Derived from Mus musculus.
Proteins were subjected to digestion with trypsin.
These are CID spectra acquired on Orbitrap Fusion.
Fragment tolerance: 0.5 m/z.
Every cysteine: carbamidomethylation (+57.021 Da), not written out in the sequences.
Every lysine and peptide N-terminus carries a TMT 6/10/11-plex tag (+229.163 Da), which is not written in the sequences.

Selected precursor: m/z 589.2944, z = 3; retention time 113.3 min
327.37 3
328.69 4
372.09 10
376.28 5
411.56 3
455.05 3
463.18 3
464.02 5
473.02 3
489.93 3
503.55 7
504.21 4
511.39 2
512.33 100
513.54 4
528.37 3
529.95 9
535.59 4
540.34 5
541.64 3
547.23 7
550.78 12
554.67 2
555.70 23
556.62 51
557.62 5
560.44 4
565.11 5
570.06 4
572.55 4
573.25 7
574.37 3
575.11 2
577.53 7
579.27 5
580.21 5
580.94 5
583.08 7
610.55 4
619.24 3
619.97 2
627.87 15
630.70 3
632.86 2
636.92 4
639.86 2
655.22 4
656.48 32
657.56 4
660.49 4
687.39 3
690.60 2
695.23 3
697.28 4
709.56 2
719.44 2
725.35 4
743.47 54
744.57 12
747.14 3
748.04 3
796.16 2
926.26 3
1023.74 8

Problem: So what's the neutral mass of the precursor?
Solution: Result 1764.861 Da; calc: (m/z − 1.00728) × 3.

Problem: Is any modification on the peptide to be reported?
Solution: Yes. Modification(s): phosphorylation on S13.

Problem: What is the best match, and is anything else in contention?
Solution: VDIVSPGGDNAGS[+79.9663]LR, 99%

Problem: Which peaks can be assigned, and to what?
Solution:
512.33 → y4+
743.47 → b5+
556.62 → p-H3PO4+++
656.48 → b4+ or b12++
555.70 → y11++
627.87 → b11++
744.57 → b5+ isotope
1023.74 → y10+
697.28 → y6+

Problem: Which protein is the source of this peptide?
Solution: G protein-regulated inducer of neurite outgrowth 1 (Gprin1, Q3UNH4), residues 178 to 192.

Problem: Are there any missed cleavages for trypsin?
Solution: There are none.

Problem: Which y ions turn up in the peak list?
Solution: y4, y6, y10 and y11.